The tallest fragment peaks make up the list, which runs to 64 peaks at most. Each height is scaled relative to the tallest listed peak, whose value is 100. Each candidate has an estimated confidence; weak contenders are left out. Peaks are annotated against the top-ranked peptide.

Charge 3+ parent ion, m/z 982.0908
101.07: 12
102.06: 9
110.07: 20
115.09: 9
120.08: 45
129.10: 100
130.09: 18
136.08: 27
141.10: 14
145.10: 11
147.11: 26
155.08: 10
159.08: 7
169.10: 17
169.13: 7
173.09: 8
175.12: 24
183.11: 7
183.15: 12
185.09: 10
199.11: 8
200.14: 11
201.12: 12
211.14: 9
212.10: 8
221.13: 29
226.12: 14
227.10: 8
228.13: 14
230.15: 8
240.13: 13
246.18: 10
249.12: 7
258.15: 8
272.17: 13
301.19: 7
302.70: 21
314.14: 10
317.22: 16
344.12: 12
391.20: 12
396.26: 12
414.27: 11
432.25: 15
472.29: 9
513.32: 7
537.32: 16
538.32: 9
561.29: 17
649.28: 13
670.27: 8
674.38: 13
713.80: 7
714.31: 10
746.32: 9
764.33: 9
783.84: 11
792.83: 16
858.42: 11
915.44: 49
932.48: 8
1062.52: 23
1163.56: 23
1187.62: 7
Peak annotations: 147.11 = y1; 246.18 = y2; 317.22 = y3; 432.25 = y4; 561.29 = y5; 674.38 = y6; 173.09 = b2; 301.19 = b3; 414.27 = b4; 649.28 = b11++; 713.80 = b12++; 764.33 = b13++; 792.83 = b14++; 129.10 = y1-H2O; 130.09 = y1-NH3; 858.42 = y8-H3PO4; 915.44 = y9-H3PO4; 1062.52 = y10-H3PO4; 1163.56 = y11-H3PO4; 155.08 = b2-H2O; 396.26 = b4-H2O; 783.84 = b14-H2O++; 145.10 = a2; 159.08 = internal TG; 183.11 = internal VT-H2O; 201.12 = internal VT; 221.13 = internal TF-CO; 230.15 = internal TK; 240.13 = internal TGV-H2O; 249.12 = internal TF; 258.15 = internal TGV; 102.06 = imm. E; 110.07 = imm. H; 120.08 = imm. F
Possible peptides:
1. ATKLEEDHEEDETGVTFGS(+79.97)DIEDAVK: 0.99
Formula: C120H187N30O54P
Monoisotopic mass: 2943.2547 Da
Explained intensity: 63%
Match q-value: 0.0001
Protein: Endonuclease III homolog (NTH1, Q1K6M7)
Residues: 66-91
Measured neutral mass: 2943.251 Da
Order not fixed by the main ion series: A1-T2, E5-D11, V15-D20

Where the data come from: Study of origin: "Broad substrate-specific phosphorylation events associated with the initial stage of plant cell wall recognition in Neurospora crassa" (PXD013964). Sample: Neurospora crassa. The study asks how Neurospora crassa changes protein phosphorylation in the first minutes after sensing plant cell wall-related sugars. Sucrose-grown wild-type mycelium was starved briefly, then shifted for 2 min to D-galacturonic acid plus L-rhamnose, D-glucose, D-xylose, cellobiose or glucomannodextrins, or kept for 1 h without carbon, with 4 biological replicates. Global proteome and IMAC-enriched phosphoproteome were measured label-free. The sample: strain: FGSC 2489; genotype: wild type; medium: Vogel's salts, pre-grown on 2% sucrose; treatment: D-glucose; dose: 2 mM; time: 2 minute; extract: IMAC phosphopeptide enrichment. Protein cleavage by trypsin. Spectra were acquired on Q Exactive.